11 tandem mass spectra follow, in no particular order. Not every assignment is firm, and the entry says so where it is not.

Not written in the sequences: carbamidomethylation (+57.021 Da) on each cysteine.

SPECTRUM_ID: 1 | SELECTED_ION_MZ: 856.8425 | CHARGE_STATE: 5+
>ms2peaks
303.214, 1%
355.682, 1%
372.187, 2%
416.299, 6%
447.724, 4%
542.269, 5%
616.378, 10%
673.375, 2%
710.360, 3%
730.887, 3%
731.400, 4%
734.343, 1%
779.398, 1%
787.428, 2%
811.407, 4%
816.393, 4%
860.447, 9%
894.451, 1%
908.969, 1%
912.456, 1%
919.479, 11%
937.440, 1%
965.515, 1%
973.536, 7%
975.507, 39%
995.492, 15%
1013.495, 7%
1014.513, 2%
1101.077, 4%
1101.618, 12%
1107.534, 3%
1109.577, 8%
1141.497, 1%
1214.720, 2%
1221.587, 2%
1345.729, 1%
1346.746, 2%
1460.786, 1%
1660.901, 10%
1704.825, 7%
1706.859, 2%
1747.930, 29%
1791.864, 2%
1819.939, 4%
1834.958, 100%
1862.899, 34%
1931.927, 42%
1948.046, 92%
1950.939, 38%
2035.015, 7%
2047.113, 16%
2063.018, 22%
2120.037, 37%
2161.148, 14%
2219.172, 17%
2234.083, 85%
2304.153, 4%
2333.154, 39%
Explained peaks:
303.214: y2 +RK
416.299: y3 +I
616.378: y5 +AE
731.400: y6 +D
860.447: y7 +E
973.536: y8 +I
1101.618: y9 +K
1214.720: y10 +L
673.375: y11^2 +M
787.428: y13^2 +LD
1660.901: y14 +S
1747.930: y15 +S
1834.958: y16 +S
1948.046: y17 +L
2047.113: y18 +V
2161.148: y19 +N
542.269: b5
710.360: b7 +PA
355.682: b7^2
811.407: b8 +T
912.456: b9 +T
1013.495: b10 +T
730.887: b14^2
1704.825: b16 +ED
1791.864: b17 +S
1862.899: b18 +A
2063.018: b20 +SL
2120.037: b21 +G
2234.083: b22 +N
2333.154: b23 +V
908.969: y16-H2O^2
965.515: y17-H2O^2
1101.077: y20-NH3^2
894.451: b9-H2O
447.724: b9-H2O^2
995.492: b10-H2O
1931.927: b19-H2O
2035.015: a20
372.187: int SLGN
Top candidate: [Acetyl]-ASGRQPATTTPPRPEDSASLGNVLSSSLDMLKIEDAEIRK
Probability correct: 99%

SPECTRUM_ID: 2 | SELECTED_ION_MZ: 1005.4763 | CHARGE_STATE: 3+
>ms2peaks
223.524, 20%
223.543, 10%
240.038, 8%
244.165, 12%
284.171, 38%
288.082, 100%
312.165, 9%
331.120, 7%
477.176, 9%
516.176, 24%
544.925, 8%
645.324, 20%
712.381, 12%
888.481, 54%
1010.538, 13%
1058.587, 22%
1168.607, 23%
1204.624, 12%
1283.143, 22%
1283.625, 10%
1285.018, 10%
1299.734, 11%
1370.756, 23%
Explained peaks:
284.171: y2 +HK
1010.538: y18^2
288.082: b3 +DGD
Top candidate: DGDYGTASEVDMVLVAGGDRGILEYFHK
Probability correct: 60%

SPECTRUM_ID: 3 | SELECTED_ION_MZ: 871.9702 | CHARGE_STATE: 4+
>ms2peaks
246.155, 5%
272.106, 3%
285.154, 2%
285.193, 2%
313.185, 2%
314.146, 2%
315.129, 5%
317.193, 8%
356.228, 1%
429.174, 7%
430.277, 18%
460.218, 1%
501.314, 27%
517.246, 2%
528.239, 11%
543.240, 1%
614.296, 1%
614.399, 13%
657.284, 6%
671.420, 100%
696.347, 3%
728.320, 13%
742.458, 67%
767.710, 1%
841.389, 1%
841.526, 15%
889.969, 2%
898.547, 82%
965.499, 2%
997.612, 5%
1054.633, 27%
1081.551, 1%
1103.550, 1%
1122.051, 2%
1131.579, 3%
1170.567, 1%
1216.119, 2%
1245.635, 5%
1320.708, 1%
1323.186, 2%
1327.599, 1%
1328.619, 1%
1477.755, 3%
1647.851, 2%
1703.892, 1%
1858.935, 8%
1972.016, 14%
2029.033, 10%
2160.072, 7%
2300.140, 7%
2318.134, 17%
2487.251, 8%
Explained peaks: none
Top candidate: no reliable match

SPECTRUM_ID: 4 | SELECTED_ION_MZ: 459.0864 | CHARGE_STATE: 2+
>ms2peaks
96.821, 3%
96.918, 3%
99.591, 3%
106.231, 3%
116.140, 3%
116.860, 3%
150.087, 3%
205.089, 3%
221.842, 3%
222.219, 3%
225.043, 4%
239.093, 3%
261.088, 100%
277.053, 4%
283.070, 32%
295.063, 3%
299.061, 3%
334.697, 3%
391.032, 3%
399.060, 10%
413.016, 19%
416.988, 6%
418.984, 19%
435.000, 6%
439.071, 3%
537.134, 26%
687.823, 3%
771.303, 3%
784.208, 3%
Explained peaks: none
Top candidate: unassigned

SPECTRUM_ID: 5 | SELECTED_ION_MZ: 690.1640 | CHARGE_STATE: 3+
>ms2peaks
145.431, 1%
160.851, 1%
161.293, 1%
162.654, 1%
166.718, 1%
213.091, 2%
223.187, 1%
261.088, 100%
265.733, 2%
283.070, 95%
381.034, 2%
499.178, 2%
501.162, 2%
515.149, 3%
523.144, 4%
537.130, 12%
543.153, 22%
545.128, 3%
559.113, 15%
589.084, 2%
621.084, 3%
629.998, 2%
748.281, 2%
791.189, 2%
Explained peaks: none
Top candidate: no peptide assigned

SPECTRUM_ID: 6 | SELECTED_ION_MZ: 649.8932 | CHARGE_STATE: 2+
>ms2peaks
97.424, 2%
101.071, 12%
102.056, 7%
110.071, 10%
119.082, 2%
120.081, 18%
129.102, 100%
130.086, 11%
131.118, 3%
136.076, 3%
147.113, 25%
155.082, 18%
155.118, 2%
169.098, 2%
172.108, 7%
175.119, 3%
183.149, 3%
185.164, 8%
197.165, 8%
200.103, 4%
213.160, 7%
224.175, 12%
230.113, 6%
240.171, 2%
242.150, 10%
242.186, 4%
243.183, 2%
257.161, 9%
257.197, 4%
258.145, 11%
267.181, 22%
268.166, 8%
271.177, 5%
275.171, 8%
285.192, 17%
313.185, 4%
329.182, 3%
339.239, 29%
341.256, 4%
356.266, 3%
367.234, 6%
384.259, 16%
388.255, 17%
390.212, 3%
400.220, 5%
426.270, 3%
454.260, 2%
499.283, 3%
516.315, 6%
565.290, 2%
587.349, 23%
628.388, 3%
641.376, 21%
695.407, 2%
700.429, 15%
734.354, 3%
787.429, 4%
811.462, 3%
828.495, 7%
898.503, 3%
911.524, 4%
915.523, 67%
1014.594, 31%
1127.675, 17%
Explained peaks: none
Top candidate: not identified

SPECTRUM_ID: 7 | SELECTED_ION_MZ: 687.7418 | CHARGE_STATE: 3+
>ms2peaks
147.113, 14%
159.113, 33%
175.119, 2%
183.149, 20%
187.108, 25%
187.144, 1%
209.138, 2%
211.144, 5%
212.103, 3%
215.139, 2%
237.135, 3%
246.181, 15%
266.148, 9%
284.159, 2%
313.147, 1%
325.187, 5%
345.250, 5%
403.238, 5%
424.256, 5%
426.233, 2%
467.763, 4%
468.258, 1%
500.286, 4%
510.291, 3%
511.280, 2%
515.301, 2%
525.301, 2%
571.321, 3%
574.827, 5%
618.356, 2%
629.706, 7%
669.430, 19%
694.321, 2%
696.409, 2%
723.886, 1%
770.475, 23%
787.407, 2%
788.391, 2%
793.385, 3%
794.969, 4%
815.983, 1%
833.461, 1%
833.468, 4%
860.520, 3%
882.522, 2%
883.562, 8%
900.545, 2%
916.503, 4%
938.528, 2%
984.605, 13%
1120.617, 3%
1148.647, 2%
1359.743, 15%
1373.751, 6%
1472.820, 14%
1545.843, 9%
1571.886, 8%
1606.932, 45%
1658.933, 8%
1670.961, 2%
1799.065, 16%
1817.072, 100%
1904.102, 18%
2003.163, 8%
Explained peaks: none
Top candidate: no reliable match

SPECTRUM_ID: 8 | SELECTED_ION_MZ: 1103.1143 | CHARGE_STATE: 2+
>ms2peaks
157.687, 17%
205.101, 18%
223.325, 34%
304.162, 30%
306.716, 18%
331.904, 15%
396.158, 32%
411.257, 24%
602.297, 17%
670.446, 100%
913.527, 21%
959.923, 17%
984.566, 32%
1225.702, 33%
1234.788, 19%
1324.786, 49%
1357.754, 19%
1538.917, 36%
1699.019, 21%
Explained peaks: none
Top candidate: unidentified

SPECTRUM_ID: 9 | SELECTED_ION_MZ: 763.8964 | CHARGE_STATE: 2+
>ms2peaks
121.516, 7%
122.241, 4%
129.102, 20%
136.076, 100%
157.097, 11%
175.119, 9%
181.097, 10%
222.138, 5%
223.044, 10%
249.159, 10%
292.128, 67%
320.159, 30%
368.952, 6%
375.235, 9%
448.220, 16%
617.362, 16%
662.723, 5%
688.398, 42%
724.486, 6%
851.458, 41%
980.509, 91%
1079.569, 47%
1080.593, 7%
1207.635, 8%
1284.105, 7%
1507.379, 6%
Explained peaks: none
Top candidate: no peptide assigned

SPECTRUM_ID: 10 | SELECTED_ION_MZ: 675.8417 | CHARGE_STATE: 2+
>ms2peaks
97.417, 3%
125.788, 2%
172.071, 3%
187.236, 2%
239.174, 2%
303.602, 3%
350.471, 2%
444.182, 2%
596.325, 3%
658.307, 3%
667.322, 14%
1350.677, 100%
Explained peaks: none
Top candidate: no peptide assigned

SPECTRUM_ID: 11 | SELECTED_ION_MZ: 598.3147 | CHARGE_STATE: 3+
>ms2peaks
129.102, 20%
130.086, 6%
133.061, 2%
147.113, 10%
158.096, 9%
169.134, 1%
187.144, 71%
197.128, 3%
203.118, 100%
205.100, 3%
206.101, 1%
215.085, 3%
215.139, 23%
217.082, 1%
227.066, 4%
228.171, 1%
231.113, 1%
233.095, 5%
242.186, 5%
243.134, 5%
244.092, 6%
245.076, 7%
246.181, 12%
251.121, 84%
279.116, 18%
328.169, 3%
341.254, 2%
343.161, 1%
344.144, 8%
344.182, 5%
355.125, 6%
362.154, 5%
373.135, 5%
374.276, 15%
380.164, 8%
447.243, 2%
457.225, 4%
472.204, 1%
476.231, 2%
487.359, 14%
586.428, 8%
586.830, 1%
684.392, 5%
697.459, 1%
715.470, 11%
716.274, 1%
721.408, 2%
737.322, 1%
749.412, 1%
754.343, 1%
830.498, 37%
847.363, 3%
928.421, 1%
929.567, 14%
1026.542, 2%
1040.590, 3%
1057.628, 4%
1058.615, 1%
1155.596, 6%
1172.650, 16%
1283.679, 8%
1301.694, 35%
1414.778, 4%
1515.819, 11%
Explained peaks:
147.113: y1 +K
246.181: y2 +V
197.128: y3^2 +F
344.144: b3 +DDI
129.102: y1-H2O
130.086: y1-NH3
228.171: y2-H2O
Top candidate: DDIMIPARYVEPFVK
Probability correct: 35%

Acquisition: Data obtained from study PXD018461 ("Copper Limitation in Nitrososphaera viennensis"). Source species: Nitrososphaera viennensis EN76. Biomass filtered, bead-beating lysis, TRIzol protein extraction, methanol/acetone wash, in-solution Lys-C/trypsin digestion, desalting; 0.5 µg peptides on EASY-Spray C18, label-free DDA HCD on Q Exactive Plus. The digest was prepared with trypsin. Run on Q Exactive Plus. The peak lists were processed by MaxQuant, which moves fragments of known charge to their 1+ m/z.